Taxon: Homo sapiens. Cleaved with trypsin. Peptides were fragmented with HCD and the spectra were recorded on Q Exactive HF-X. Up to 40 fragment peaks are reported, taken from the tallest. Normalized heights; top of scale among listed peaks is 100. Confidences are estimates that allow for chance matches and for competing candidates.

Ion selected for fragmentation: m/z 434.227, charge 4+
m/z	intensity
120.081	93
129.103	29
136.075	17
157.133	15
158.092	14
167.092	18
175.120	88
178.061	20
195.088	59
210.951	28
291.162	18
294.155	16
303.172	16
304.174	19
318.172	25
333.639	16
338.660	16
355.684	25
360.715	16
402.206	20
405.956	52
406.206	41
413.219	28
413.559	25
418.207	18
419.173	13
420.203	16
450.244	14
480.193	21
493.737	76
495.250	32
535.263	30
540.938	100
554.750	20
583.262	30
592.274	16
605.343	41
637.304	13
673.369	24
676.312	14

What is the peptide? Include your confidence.
1) LHRNNIFEESYRR | 99%

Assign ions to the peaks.
120.081 F immonium; 136.075 Y immonium; 158.092 y1-NH3; 175.120 y1; 291.162 y4++; 318.172 b5++; 355.684 y5++; 405.956 y12++++; 406.206 y12++++ iso1; 420.203 y6++; 493.737 y7++; 495.250 y11+++; 540.938 y12+++